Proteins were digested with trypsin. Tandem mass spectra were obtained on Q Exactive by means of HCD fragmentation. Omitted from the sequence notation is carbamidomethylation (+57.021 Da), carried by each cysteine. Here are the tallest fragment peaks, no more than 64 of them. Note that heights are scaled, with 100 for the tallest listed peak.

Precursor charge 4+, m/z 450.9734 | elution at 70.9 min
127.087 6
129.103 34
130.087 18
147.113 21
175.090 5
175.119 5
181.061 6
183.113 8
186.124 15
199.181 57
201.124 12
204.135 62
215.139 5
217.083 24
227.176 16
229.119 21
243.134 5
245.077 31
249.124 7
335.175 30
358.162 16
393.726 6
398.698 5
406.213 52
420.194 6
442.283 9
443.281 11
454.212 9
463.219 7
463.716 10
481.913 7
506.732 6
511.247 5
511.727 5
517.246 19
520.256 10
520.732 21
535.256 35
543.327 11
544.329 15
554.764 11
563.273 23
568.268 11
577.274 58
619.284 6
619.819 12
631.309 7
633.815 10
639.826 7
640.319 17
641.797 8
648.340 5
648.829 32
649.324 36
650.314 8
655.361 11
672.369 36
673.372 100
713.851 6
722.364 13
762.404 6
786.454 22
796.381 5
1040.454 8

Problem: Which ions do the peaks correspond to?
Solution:
| m/z | ion |
|---|---|
| 129.103 | y1-H2O |
| 130.087 | y1-NH3 |
| 147.113 | y1 |
| 186.124 | y2-H2O |
| 201.124 | a2 |
| 204.135 | y2 |
| 215.139 | int LE-CO |
| 217.083 | int DE-CO |
| 229.119 | b2 |
| 243.134 | int LE |
| 245.077 | int DE |
| 335.175 | y3 |
| 358.162 | b3 |
| 406.213 | y4 |
| 481.913 | y13+++ |
| 511.247 | b9-H2O++ |
| 517.246 | y5-H2O |
| 520.256 | b9++ |
| 535.256 | y5 |
| 563.273 | y15+++ |
| 568.268 | b10-H2O++ |
| 577.274 | b10++ |
| 631.309 | y6-NH3 |
| 633.815 | b11++ |
| 639.826 | y12-H2O++ |
| 640.319 | y12-NH3++ |
| 648.340 | y6 |
| 648.829 | y12++ |
| 713.851 | y13-NH3++ |
| 722.364 | y13++ |

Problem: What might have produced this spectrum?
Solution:
1) IDEFPRHGSNLEAMGK | 99%